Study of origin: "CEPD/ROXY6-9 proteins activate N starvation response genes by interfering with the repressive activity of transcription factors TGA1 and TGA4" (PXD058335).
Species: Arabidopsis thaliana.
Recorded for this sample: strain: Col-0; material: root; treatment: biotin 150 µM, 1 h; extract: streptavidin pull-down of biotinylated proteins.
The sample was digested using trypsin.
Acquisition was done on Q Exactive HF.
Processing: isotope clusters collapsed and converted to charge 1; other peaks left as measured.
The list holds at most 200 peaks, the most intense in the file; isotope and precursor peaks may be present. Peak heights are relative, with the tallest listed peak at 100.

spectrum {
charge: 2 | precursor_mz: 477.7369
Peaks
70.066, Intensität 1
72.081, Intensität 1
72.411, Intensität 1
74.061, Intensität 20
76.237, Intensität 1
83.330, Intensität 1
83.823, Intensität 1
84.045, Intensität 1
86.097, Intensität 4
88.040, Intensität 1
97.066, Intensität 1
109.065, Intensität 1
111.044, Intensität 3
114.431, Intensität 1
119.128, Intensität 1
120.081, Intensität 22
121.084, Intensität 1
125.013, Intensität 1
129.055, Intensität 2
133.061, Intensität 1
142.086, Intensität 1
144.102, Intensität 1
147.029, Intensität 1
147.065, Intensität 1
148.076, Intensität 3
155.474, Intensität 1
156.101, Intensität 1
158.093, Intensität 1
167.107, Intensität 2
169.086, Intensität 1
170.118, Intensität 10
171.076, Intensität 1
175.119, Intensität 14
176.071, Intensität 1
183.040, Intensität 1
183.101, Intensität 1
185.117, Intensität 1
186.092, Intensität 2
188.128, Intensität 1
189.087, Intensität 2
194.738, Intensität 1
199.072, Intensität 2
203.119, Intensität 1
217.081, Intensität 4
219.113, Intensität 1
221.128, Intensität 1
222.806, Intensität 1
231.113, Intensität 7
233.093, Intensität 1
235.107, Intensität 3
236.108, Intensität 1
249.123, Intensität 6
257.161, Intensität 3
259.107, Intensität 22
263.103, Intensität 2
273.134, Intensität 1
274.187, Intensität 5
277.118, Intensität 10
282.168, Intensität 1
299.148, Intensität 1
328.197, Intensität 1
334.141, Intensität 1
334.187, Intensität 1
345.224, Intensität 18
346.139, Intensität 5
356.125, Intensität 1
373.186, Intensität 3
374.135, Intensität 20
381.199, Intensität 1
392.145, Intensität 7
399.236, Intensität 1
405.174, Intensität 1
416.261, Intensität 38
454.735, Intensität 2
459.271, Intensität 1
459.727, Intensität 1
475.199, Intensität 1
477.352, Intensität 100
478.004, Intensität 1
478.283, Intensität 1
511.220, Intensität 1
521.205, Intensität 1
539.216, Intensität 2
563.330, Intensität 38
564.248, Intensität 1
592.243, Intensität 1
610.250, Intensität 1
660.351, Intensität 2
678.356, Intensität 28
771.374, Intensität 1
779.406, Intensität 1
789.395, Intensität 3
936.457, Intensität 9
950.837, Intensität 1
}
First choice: [Formyl]-FTDFAAVR
Reliability: 90%
Close rivals: nothing close
Precursor mass error: -1.5 ppm | Matched intensity: 62% | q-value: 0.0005 | Observed mass: 953.459 Da | Stretches of unproven order: none
Labelled peaks:
  563.330 y5+
  416.261 y4+
  678.356 y6+
  120.081 Imm-F
  259.107 b2-H2O+
  374.135 b3-H2O+
  74.061 Imm-T
  345.224 y3+
  175.119 y1+
  277.118 b2+
  392.145 b3+
  249.123 a2+
  274.187 y2+
  217.081 internal TD
  235.107 internal DF-CO
  148.076 a1+
  257.161 y2-NH3+
  199.072 internal TD-H2O
  660.351 y6-H2O+
  189.087 internal TD-CO
  539.216 b4+
  263.103 internal DF
  282.168 y5++
  72.081 Imm-V
  610.250 b5+
  328.197 y3-NH3+
  176.071 b1+
  399.236 y4-NH3+
  88.040 Imm-D
  121.084 Imm-F M+1
  521.205 b4-H2O+
  405.174 internal DFAA
  158.093 y1-NH3+
  334.141 internal DFA
  592.243 b5-H2O+
  236.108 internal DF-CO M+1
  219.113 internal FA
  381.199 y7-H2O++
  511.220 a4+
  779.406 y7+